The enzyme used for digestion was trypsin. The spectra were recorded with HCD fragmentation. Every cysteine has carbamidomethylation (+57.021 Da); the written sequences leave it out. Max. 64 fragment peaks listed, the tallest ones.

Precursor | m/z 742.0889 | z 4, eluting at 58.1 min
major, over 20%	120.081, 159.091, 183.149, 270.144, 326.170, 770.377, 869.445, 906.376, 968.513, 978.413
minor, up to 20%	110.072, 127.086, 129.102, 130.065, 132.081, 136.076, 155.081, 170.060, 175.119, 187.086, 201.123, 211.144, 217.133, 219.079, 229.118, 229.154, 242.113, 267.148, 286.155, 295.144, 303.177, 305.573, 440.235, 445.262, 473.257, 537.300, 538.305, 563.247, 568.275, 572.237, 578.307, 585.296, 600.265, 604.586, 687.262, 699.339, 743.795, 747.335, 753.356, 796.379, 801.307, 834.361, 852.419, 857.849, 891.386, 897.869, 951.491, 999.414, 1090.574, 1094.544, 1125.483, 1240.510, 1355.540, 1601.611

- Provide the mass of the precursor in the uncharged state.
  2964.326 Da. Working: subtract the proton mass 1.00728 from the m/z, then multiply by 4.

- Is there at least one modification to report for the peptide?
  No modifications to list.

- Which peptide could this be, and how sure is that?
  KDNNLGGAVVWPLDMDDFSGSFCHQR - 0.99

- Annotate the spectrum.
  * 175.12 = y1
* 303.18 = y2
* 440.24 = y3
* 600.27 = y4
* 747.34 = y5
* 834.36 = y6
* 891.39 = y7
* 978.41 = y8
* 1125.48 = y9
* 563.25 = y9^2+
* 1240.51 = y10
* 1355.54 = y11
* 743.80 = y12^2+
* 1601.61 = y13
* 801.31 = y13^2+
* 857.85 = y14^2+
* 572.24 = y14^3+
* 906.38 = y15^2+
* 604.59 = y15^3+
* 999.41 = y16^2+
* 585.30 = b5
* 699.34 = b7
* 770.38 = b8
* 869.45 = b9
* 968.51 = b10
* 897.87 = y15-17^2+
* 568.28 = b5-17
* 753.36 = b8-17
* 852.42 = b9-17
* 951.49 = b10-17
* 183.15 = internal-PL-28
* 201.12 = internal-LD-28
* 211.14 = internal-PL
* 229.12 = internal-LD
* 286.16 = internal-VW
* 326.17 = internal-PLD
* 687.26 = internal-PLDMDD
* 110.07 = Imm-H
* 120.08 = Imm-F
* 159.09 = Imm-W

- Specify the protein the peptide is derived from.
  Chitinase-like protein 3 (Chil3, O35744), residues 350 to 375.

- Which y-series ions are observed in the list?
  y1, y2, y3, y4, y5, y6, y7, y8, y9, y10, y11, y12, y13, y14, y15 and y16.